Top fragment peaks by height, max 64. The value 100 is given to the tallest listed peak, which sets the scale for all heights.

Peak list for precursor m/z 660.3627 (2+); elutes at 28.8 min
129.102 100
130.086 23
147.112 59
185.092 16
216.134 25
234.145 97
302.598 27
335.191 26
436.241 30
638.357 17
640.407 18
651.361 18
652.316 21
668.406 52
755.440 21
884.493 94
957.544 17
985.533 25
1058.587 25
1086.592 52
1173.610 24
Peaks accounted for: 129.102 y1-H2O+; 130.086 y1-NH3+; 147.112 y1+; 185.092 internal PS; 216.134 y2-H2O+; 234.145 y2+; 335.191 y3+; 436.241 y4+; 651.361 prec-H2O++; 652.316 y6+; 668.406 b6+; 755.440 b7+; 884.493 b8+; 985.533 b9+; 1058.587 a10+; 1086.592 b10+; 1173.610 b11+
Putative IDs: {"RLTPSISETTSK": "99%"}
Chemical formula: C55H98N16O21; Calculated mass: 1318.7092 Da; Error: +1.2 ppm; Backbone bonds with an ion: 6 of 11; Measured neutral mass: 1318.711 Da; Stretches of unproven order: R1-I6

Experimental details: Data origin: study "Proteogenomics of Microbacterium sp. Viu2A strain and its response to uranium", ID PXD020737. The sample derives from Microbacterium sp. The sample: strain: Viu2A. enzyme=trypsin. MS/MS acquired on Q Exactive HF.